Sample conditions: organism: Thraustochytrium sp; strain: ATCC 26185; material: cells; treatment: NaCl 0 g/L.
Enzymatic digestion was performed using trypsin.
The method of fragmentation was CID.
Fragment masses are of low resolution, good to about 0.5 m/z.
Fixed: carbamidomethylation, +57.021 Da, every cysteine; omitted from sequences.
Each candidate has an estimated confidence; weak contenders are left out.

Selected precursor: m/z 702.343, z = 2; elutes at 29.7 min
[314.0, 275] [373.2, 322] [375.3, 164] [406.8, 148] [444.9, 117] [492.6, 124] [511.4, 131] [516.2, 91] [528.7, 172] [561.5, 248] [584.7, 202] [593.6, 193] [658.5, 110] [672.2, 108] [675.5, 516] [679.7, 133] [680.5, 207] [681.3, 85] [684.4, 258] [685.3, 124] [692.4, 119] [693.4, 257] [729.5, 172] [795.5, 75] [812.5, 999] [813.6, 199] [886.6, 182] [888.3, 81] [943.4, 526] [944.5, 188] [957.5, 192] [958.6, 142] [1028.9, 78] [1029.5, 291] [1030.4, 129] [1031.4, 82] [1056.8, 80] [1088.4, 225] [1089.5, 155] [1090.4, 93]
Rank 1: AFELMHNGESLR, very strong, 99%
Calculated monoisotopic mass: 1402.6663 Da; Share of listed intensity explained: 52%; Backbone bonds with an ion: 7 of 11; Order not shown by the fragments: A1-F2, G8-E9, S10-R12
Matched peaks: 375.3 y3+, 406.8 y7++, 561.5 y5+, 593.6 y10++, 675.5 y6+, 693.4 p-H2O++, 729.5 b6+, 795.5 y7-NH3+, 812.5 y7+, 813.6 y7+ isotope, 943.4 y8+, 944.5 y8+ isotope, 1029.5 b9+, 1030.4 b9+ isotope, 1056.8 y9+